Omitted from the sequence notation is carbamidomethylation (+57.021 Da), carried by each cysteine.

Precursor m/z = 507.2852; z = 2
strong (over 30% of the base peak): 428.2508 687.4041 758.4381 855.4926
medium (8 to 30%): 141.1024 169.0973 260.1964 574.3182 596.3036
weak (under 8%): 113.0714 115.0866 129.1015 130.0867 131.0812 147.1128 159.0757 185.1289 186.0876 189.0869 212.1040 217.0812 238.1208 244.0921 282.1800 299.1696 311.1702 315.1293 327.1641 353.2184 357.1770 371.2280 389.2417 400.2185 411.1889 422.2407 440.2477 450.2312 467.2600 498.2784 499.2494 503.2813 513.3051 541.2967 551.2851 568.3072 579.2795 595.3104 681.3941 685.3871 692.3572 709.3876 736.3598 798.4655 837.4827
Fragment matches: y1-H2O 129.1015 | y1-NH3 130.0867 | a2 131.0812 | int. PA-CO 141.1024 | y1 147.1128 | b2 159.0757 | int. PA 169.0973 | int. AL 185.1289 | int. AN 186.0876 | b3-H2O 238.1208 | int. NE 244.0921 | y2 260.1964 | int. PAL 282.1800 | a4 299.1696 | int. ANE 315.1293 | b4 327.1641 | int. PALA 353.2184 | int. NEI 357.1770 | y3-H2O 371.2280 | y3 389.2417 | b5-H2O 422.2407 | y8 2+ 428.2508 | b5 440.2477 | int. PALAN 467.2600 | prec-H2O 2+ 498.2784 | y4 503.2813 | y5 574.3182 | int. PALANE 596.3036 | y6 687.4041 | b8-H2O 736.3598 | y7 758.4381 | y8-H2O 837.4827 | y8 855.4926
Call: GTPALANEIK - near certain
Elemental formula: C44H76N12O15
Calculated monoisotopic mass: 1012.5553 Da
Mass error: +0.5 ppm
Matched intensity: 88%
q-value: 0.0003
Species: Cicer arietinum
Observed mass: 1012.556 Da

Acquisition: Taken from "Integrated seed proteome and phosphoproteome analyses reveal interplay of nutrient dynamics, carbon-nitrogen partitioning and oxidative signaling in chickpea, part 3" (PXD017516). The biological source of the sample is Cicer arietinum. The digest was prepared with trypsin. Mass spectrometer used: TripleTOF 6600.